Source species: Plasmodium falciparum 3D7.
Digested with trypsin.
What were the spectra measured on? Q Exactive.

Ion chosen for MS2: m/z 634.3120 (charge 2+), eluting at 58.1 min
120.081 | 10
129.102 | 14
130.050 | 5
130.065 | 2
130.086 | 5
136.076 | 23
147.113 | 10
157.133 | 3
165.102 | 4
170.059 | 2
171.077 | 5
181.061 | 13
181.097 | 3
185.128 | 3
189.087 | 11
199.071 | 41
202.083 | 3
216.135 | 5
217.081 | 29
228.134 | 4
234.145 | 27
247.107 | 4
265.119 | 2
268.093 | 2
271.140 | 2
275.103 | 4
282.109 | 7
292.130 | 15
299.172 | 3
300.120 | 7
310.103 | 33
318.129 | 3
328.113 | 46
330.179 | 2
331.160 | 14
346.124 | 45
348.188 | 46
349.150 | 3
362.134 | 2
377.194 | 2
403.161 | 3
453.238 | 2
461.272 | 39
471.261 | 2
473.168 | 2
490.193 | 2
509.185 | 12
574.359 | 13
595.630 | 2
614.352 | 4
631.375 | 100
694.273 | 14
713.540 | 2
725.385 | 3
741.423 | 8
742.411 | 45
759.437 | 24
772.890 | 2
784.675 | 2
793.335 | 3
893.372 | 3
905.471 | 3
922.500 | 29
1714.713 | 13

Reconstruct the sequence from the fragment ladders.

The 2+ precursor ion, m/z 634.3120, has neutral mass 1266.609 Da.

y ions, from the C-terminus, starting at water plus a proton (19.018):
y1 147.113: +128.095 = K
y2 234.145: +87.032 = S
y3 348.188: +114.043 = N
y4 461.272: +113.084 = L/I
y5 574.359: +113.087 = L/I
y6 631.375: +57.016 = G
y7 759.437: +128.062 = Q
y8 922.500: +163.063 = Y
MH+ minus the last y ion: 345.12 = a stretch of undetermined residues

b series, read from the N-terminus, beginning at a proton (1.007):
b1 130.050: +129.043 = maybe E
b2 217.081: +87.031 = S
b3 346.124: +129.043 = E
b4 509.185: +163.061 = Y
b6 694.273: +185.088 = possibly A + N, or G + Q (order not shown)

The steps fix {129.043}SEYQGLLNSK, where a mass stands for residues that they leave open. Mass does not tell L from I, so L stands for either.

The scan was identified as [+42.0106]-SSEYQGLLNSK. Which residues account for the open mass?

[+42.0106]-S weighs 129.043, for the gap of 129.043.
Its calculated mass is 1266.609 Da, and the precursor gives 1266.609.

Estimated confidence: near certain
Matched peaks:
* 147.113 = y1
* 234.145 = y2
* 348.188 = y3
* 461.272 = y4
* 574.359 = y5
* 631.375 = y6
* 759.437 = y7
* 922.500 = y8
* 130.050 = b1
* 217.081 = b2
* 346.124 = b3
* 509.185 = b4
* 694.273 = b6
* 129.102 = y1-H2O
* 130.086 = y1-NH3
* 216.135 = y2-H2O
* 330.179 = y3-H2O
* 331.160 = y3-NH3
* 614.352 = y6-NH3
* 741.423 = y7-H2O
* 742.411 = y7-NH3
* 905.471 = y8-NH3
* 453.238 = y8-NH3^2
* 199.071 = b2-H2O
* 328.113 = b3-H2O
* 189.087 = a2
* 318.129 = a3
* 202.083 = internal NS
* 228.134 = internal LN
* 292.130 = internal YQ
* 299.172 = internal QGL
* 349.150 = internal YQG
* 136.076 = Imm-Y